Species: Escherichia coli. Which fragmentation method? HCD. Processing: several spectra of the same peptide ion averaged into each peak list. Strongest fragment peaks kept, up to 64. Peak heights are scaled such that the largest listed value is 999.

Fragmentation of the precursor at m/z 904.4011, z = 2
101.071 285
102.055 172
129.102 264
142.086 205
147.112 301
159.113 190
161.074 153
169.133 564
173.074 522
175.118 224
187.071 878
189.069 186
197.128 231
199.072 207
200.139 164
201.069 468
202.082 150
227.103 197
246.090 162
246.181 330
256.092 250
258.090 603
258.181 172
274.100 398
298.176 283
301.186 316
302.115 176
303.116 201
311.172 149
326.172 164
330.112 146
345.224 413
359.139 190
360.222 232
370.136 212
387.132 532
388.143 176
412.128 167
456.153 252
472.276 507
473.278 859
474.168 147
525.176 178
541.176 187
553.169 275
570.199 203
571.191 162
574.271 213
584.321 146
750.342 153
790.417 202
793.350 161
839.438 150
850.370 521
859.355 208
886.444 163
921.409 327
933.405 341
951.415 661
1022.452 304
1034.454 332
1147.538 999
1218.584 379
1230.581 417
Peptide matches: {"GMGESNP[+28.0313]VTGNTC[+57.0215]DNVK": 0.90}
Modifications: dimethylation on P7 and carbamidomethylation on C13
Formula: C71H118N22O29S2
Calculated mass: 1806.7876 Da
Backbone bonds with an ion: 6 of 16
Species: Escherichia coli
Residues the ladder does not order: G1-M2, E4-G10, N11-D14
Interpreted peaks:
m/z 850.370: y7
m/z 246.181: y2
m/z 147.112: y1
m/z 129.102: y1-H2O
m/z 360.222: y3
m/z 189.069: b2
m/z 102.055: imm(E)
m/z 246.090: b3
m/z 161.074: a2